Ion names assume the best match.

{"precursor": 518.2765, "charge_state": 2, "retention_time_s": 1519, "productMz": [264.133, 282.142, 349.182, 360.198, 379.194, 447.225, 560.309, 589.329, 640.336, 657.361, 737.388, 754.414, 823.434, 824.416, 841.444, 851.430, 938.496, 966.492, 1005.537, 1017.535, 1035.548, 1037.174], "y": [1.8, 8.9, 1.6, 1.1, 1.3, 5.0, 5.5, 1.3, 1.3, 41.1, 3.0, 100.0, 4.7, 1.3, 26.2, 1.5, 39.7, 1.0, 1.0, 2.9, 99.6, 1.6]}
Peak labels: 360.198 (y3); 447.225 (y4); 560.309 (y5); 657.361 (y6); 754.414 (y7); 841.444 (y8); 938.496 (y9); 282.142 (b3); 379.194 (b4); 589.329 (b6); 640.336 (y6-NH3); 737.388 (y7-NH3); 823.434 (y8-H2O); 824.416 (y8-NH3); 264.133 (b3-H2O); 1035.548 (prec)
Candidates:
1. PPSPPLSQGR - secure
Modifications: none | Elemental formula: C45H74N14O14 | Error: -12.0 ppm | Matched intensity: 97% | Backbone bonds with an ion: 7 of 9 | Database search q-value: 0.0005 | Source protein: Laccase BP76 (A0A0S3AND7) | Observed mass: 1034.538 Da | Termini: one end was not made by the enzyme | Order taken from the database: Q8-R10

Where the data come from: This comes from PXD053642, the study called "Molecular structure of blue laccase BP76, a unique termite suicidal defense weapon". Sample species: Neocapritermes taracua. Recorded for this sample: material: purified blue laccase BP76 protein; extract: LysC and trypsin digest. Cleaved with trypsin. Tandem mass spectra were obtained on timsTOF SCP.